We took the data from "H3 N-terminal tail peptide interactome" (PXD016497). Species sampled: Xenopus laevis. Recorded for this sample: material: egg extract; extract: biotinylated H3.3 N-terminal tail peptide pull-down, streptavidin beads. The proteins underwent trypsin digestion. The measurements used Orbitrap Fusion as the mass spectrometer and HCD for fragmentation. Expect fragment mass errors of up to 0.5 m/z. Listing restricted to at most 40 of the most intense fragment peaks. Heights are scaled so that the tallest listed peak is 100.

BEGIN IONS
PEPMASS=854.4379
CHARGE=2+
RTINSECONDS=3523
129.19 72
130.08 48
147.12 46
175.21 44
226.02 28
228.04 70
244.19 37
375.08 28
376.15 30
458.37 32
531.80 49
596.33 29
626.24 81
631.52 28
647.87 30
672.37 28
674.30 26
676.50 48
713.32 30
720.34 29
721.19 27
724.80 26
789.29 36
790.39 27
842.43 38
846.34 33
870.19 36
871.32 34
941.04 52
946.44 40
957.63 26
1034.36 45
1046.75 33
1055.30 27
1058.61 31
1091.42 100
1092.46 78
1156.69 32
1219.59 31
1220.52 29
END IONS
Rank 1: (+42.01)-ANFNKGPAYGLSAEVK
Match confidence: confident
Modifications: acetylation on the N-terminus; Calculated mass: 1706.8628 Da; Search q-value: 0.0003; Precursor neutral mass: 1706.861 Da; Residues whose order the peaks leave open: A1-N2, F3-N4, P7-A8, Y9-G10, L11-V15
Fragment annotation: 129.19: y1-H2O; 147.12: y1; 228.04: b2; 375.08: b3 or y3; 531.80: b10^2; 674.30: b6; 842.43: b8; 1034.36: y10; 1091.42: y11; 1092.46: y11+i; 1219.59: y12; 1220.52: y12+i